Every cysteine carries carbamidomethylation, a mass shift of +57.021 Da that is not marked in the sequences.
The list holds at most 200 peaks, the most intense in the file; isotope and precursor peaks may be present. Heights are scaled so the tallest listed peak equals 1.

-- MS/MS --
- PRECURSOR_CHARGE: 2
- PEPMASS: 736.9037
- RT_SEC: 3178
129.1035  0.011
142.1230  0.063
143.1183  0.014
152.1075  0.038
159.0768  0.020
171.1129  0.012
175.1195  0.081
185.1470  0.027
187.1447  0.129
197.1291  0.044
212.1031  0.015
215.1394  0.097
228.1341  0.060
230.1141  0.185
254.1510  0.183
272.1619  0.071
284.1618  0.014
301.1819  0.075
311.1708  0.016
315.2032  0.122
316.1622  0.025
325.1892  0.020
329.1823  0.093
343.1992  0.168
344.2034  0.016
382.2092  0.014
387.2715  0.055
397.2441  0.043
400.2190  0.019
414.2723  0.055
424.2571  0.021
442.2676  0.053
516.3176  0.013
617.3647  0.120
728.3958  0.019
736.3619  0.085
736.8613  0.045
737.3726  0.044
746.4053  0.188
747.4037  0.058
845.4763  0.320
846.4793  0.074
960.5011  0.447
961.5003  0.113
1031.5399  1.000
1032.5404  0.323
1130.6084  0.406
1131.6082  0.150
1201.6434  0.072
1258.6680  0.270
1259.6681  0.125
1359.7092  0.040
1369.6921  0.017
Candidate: LTGAVADVETEVIR, confident, 99%
Modifications: none
Chemical formula: C63H109N17O23
Calculated mass: 1471.7882 Da
Intensity explained: 91%
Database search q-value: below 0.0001
Source protein: Cyclic nucleotide-binding protein (BruAb1_1980, Q57AQ0)
Location: 94-107
Annotation:
* 175.1195 = y1 +R
* 387.2715 = y3 +VI
* 516.3176 = y4 +E
* 617.3647 = y5 +T
* 746.4053 = y6 +E
* 845.4763 = y7 +V
* 960.5011 = y8 +D
* 1031.5399 = y9 +A
* 1130.6084 = y10 +V
* 1201.6434 = y11 +A
* 1258.6680 = y12 +G
* 1359.7092 = y13 +T
* 215.1394 = b2 +LT
* 272.1619 = b3 +G
* 343.1992 = b4 +A
* 442.2676 = b5 +V
* 197.1291 = b2-18
* 254.1510 = b3-18
* 325.1892 = b4-18
* 424.2571 = b5-18
* 187.1447 = a2
* 315.2032 = a4
* 414.2723 = a5
* 728.3958 = precursor-17^2
* 143.1183 = int. AV-28
* 159.0768 = int. TG
* 171.1129 = int. AV
* 212.1031 = int. TGA-18
* 228.1341 = int. GAV
* 230.1141 = int. TGA
* 329.1823 = int. TGAV
* 344.2034 = b4 M+1
* 747.4037 = y6 M+1
* 846.4793 = y7 M+1
* 961.5003 = y8 M+1
* 1032.5404 = y9 M+1
* 1131.6082 = y10 M+1
* 1259.6681 = y12 M+1

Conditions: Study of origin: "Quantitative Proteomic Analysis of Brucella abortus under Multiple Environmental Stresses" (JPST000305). The biological source of the sample is Brucella abortus. Cleavage enzyme: trypsin. Measurements were performed with Q Exactive as the instrument.